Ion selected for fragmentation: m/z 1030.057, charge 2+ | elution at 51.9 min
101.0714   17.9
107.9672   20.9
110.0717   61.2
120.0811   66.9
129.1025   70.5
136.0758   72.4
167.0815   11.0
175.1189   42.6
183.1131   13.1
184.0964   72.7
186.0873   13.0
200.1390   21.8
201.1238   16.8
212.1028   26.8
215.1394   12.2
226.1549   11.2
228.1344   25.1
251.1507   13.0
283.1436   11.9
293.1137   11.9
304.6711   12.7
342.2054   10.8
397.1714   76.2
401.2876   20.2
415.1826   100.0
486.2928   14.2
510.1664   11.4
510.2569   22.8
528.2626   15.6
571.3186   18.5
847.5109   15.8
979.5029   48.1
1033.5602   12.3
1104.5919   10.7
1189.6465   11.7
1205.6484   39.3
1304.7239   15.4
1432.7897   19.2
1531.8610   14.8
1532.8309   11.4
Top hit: EGK[+100.0160]IVQVTAADAFLDLIR, probability 0.99
Molecular formula: C92H151N23O30; Explained intensity: 52%; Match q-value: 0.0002; Organism: Mus musculus; Observed mass: 2058.099 Da
Annotated peaks:
mz,ion
101.07,imm. Q
120.08,imm. F
175.12,y1
183.11,int. VT-H2O
200.14,int. VQ-CO
201.12,int. VT
228.13,int. VQ
342.21,int. K[+100.0160]I
397.17,b3-H2O
401.29,y3
415.18,b3
510.26,b4-H2O
528.26,b4
847.51,y7
1033.56,y9
1104.59,y10
1205.65,y11
1304.72,y12
1432.79,y13
1531.86,y14

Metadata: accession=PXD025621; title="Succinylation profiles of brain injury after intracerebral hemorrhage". Organism: Mus musculus. Recorded for this sample: strain: C57BL/6; material: brain tissue; treatment: sham (saline injection); time: 3 days after surgery; extract: succinyllysine-enriched peptides. Digestion protease: trypsin. Peptides were fragmented with HCD and the spectra were recorded on Q Exactive HF.